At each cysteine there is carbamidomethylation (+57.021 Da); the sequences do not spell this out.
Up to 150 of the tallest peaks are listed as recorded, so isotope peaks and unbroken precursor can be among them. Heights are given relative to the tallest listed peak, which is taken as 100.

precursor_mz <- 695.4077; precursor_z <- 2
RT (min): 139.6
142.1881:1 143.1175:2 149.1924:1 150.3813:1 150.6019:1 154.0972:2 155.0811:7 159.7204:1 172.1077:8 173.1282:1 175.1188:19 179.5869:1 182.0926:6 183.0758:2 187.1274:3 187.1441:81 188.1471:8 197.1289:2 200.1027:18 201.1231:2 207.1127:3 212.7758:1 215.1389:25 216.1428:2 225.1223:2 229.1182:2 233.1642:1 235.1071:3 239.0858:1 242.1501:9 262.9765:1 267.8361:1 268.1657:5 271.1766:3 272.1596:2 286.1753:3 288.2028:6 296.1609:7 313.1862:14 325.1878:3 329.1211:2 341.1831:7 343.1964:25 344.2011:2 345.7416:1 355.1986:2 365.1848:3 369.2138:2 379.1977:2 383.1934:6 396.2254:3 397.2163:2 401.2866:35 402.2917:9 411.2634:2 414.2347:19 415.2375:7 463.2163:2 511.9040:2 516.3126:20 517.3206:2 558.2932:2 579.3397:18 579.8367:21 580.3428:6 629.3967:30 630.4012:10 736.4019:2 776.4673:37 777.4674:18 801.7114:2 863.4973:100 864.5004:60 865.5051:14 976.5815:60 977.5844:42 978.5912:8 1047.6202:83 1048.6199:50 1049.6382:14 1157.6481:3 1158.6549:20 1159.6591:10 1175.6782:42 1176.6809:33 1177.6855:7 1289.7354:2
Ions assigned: 172.1077 internal QA-CO, 173.1282 internal LS-CO, 175.1188 y1, 187.1441 a2, 188.1471 a2 isotope, 197.1289 b2-H2O, 200.1027 internal QA, 201.1231 internal LS, 207.1127 internal SF-CO, 215.1389 b2, 216.1428 b2 isotope, 229.1182 internal LD, 235.1071 internal SF, 242.1501 internal LQ, 271.1766 y2-NH3, 272.1596 internal ALS, 288.2028 y2, 313.1862 internal LQA, 325.1878 b3-H2O, 343.1964 b3, 344.2011 b3 isotope, 396.2254 b4-H2O, 401.2866 y3, 402.2917 y3 isotope, 414.2347 b4, 415.2375 b4 isotope, 463.2163 internal SFLD, 516.3126 y4, 517.3206 y4 isotope, 579.3397 y10-H2O++, 579.8367 y10-H2O++ isotope, 580.3428 y10-H2O++ 2nd isotope, 629.3967 y5, 630.4012 y5 isotope, 776.4673 y6, 777.4674 y6 isotope, 863.4973 y7, 864.5004 y7 isotope, 865.5051 y7 2nd isotope, 976.5815 y8, 977.5844 y8 isotope, 978.5912 y8 2nd isotope, 1047.6202 y9, 1048.6199 y9 isotope, 1158.6549 y10-NH3, 1159.6591 y10-NH3 isotope, 1175.6782 y10, 1176.6809 y10 isotope, 1177.6855 y10 2nd isotope
Top hit: TLQALSFLDLLR
Match probability: 0.99
Modified residues: none; Monoisotopic mass: 1388.8028 Da; Protein: Uncharacterized protein (B9G79_10575, A0A1Z3N978); Neutral mass: 1388.801 Da; Order not fixed by the main ion series: T1-L2

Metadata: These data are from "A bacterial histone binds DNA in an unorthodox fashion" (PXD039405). Conditions of this sample: organism: Bdellovibrio bacteriovorus; material: cells; extract: whole cell extract; method: Q Exactive, HCD, 120 min gradient. Digestion protease: trypsin. Which fragmentation method? HCD.